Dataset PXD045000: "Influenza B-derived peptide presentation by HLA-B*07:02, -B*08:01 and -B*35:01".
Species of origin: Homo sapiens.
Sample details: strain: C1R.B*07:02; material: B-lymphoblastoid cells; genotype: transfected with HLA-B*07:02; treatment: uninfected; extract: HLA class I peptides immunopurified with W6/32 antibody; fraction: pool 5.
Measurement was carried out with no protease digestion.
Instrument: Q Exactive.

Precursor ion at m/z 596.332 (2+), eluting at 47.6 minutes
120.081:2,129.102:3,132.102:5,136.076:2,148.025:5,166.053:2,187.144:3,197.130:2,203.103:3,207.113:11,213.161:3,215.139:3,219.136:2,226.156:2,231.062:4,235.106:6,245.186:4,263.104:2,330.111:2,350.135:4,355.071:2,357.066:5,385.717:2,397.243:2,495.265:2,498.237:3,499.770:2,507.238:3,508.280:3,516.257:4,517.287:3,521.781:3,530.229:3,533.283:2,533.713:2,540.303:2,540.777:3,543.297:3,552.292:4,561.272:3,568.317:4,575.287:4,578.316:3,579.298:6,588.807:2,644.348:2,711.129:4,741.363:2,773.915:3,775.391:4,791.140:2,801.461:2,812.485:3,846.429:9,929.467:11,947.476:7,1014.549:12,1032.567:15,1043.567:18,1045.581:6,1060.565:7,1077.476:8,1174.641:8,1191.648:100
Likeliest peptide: RPFDKMATLL
Est. probability: 99%
Formula: C54H90N14O14S
Bond coverage: 6 of 9
Precursor neutral mass: 1190.649 Da
Order not fixed by the main ion series: R1-D4
Fragment annotation:
- imm F, 120.081
- y1, 132.102
- y2, 245.186
- b4, 516.257
- b9-H2O^2+, 521.781
- b5, 644.348
- b6, 775.391
- b7, 846.429
- b8-H2O, 929.467
- b8, 947.476
- a9, 1032.567
- b9, 1060.565
- p, 1191.648